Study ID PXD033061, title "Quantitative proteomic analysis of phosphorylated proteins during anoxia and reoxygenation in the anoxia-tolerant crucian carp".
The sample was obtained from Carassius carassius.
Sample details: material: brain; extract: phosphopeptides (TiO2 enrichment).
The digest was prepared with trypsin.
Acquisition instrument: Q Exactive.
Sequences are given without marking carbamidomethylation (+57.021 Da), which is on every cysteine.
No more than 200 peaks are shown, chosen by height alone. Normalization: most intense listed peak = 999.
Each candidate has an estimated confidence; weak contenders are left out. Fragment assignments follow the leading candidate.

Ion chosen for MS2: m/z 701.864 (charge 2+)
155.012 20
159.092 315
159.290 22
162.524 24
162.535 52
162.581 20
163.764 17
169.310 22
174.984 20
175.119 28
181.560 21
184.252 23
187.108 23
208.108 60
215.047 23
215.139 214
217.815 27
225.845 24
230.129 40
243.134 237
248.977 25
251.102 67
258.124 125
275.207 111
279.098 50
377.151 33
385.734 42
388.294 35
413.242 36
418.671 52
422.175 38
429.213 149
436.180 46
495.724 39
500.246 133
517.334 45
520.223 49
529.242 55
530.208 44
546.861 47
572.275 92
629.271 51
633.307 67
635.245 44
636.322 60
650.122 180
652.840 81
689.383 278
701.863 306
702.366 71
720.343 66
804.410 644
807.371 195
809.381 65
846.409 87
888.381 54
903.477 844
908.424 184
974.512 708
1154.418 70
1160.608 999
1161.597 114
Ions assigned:
  903.477 y8
  974.512 y9
  804.410 y7
  159.092 imm W
  701.863 parent++
  689.383 y6
  243.134 b2
  215.139 a2
  429.213 b3
  500.246 b4
  258.124 int WA
  275.207 y2
  702.366 parent++ iso1
  636.322 y11-H2O++
  517.334 y4
  230.129 int WA-CO
  388.294 y3
Top hit: LEWAVDGDELKK 0.99
Theoretical neutral mass: 1401.7140 Da